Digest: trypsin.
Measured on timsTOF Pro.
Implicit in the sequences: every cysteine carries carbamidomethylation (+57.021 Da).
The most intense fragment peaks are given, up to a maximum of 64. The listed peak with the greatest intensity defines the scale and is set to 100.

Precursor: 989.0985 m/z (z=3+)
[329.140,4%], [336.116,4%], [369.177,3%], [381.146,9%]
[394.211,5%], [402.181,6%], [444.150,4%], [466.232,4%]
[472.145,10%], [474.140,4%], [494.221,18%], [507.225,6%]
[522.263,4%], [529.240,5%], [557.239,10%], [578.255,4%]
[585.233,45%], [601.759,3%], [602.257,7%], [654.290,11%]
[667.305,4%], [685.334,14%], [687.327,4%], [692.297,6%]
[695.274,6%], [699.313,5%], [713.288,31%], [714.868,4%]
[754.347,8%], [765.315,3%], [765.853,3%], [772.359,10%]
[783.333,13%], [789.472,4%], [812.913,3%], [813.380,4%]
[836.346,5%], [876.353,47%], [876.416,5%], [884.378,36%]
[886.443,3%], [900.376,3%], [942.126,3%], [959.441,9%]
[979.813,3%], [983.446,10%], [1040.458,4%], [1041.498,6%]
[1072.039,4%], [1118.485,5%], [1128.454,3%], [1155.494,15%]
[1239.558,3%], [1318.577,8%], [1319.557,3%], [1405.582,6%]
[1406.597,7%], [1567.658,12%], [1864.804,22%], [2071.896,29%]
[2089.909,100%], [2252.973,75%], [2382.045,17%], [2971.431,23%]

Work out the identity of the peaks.
507.225 = y4, 654.290 = y5 +F, 783.333 = y6 +E, 884.378 = y7 +T, 983.446 = y8 +V, 1040.458 = y9 +G, 1155.494 = y10 +D, 578.255 = y10(2+), 1318.577 = y11 +Y, 1405.582 = y12 +S, 1864.804 = y16, 2089.909 = y18 +PQ, 2252.973 = y19 +Y, 472.145 = b4, 585.233 = b5 +L, 713.288 = b6 +Q, 876.353 = b7 +Y, 765.315 = y6-H2O, 2071.896 = y18-H2O, 1118.485 = y19-NH3(2+), 695.274 = b6-H2O, 444.150 = a4, 557.239 = a5, 336.116 = internal YDG, 402.181 = internal CLQ, 522.263 = internal PQPAQ, 1406.597 = y12 isotope

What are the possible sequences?
[Gln->pyro-Glu]-QAECLQYPQPAQYSYDGVTEFCAEK
Chance of being right: 0.99

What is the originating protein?
Saxitoxin and tetrodotoxin-binding protein 2 (LOC106604696, A0A1S3RTD1, Salmo salar), residues 162 to 186 (not unique: other genes encoding it, 1).